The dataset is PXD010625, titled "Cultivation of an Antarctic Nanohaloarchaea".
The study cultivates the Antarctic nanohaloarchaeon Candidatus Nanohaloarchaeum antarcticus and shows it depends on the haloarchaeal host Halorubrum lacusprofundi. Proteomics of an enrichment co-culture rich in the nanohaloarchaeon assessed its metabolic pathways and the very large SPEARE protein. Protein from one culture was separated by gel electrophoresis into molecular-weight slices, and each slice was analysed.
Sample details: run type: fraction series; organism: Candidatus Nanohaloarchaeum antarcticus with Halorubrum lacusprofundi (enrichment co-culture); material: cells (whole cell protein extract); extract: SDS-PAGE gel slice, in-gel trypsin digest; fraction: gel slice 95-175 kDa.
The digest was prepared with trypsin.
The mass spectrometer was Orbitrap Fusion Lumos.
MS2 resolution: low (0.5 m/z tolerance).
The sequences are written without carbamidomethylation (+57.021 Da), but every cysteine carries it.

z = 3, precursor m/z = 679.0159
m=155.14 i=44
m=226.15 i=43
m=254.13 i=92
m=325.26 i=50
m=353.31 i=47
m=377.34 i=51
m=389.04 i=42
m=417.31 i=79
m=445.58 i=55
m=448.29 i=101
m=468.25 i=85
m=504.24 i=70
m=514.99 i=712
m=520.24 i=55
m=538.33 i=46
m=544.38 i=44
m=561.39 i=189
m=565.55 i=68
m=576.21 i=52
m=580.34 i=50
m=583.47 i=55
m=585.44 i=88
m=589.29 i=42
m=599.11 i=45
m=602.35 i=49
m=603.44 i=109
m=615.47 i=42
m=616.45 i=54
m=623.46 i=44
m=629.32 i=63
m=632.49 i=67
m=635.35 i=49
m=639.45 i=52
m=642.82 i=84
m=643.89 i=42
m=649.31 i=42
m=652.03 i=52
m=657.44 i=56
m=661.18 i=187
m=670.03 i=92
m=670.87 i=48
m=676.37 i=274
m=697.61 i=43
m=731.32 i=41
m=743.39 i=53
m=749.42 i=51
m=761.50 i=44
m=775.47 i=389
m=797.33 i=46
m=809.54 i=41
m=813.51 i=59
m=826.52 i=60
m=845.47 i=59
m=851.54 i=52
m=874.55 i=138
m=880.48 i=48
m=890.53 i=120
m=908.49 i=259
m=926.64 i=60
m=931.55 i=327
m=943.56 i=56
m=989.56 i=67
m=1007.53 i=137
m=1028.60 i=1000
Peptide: VLM[Oxidation]QDFTGVPGVVDLAAMR, 0.99
Molecular formula: C89H147N23O27S2; Precursor error: -1.0 ppm; Share of listed intensity explained: 59%; Cleavages seen: 11 of 18; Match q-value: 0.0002
Explained peaks:
y3 377.34
y4 448.29
y10(2+) 514.99
y5 561.39
b5 603.44
y6 676.37
y7 775.47
b7 851.54
y8 874.55
a8 880.48
b8-H2O 890.53
b8 908.49
y9 931.55
b9-H2O 989.56
b9 1007.53
y10 1028.60